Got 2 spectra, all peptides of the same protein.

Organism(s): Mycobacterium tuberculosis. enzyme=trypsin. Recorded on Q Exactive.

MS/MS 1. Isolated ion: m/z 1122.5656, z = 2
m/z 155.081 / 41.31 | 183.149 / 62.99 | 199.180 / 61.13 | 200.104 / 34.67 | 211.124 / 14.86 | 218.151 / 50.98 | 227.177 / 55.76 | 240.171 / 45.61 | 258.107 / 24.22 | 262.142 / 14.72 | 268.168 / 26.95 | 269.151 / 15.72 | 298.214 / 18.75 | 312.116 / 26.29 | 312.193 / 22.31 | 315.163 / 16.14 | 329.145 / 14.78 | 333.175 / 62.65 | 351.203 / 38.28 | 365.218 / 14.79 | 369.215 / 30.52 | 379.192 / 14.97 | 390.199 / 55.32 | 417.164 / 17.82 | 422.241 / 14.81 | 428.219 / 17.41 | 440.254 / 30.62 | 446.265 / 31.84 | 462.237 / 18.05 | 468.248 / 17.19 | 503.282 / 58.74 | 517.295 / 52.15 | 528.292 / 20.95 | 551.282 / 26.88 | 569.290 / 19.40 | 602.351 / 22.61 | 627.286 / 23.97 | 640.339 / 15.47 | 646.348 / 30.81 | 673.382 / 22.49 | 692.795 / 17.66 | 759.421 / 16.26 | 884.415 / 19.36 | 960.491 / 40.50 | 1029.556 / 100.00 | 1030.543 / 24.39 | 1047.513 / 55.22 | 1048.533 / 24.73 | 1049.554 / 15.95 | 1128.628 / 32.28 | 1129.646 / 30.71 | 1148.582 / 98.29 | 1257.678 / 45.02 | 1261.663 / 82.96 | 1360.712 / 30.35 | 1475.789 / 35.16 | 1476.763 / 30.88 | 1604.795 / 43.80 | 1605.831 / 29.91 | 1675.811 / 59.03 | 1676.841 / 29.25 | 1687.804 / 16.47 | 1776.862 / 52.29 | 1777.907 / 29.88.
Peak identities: 262.142 is y2, 333.175 is y3, 446.265 is y4, 517.295 is y5, 646.348 is y6, 759.421 is y7, 960.491 is y9, 1047.513 is y10, 1148.582 is y11, 1261.663 is y12, 1360.712 is y13, 1604.795 is y15, 1675.811 is y16, 1776.862 is y17, 258.107 is b3, 468.248 is b5, 569.290 is b6, 640.339 is b7, 884.415 is b9, 315.163 is y3-H2O, 551.282 is b6-H2O
Putative IDs: {"AEGPITAEDVLTSSNIEALADK": "very high, 99%"}
Likely also present: IIAQEDDTVEVGGELAVIGDAK (2+, m/z 1121.57): 218.151 is y2, 298.214 is b3, 390.199 is y4, 503.282 is y5, 602.351 is y6, 673.382 is y7, 1029.556 is y11

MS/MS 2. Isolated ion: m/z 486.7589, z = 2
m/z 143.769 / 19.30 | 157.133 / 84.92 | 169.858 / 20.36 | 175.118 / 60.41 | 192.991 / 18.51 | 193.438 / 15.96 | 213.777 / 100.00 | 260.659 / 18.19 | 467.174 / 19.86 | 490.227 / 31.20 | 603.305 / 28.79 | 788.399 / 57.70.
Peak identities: 175.118 is y1, 490.227 is y4, 603.305 is y5, 788.399 is y7, 157.133 is a2
Putative IDs: {"ALGQIEADR": "very high, 99%"}

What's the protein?
Polyketide synthase Pks13 (pks13, I6X8D2).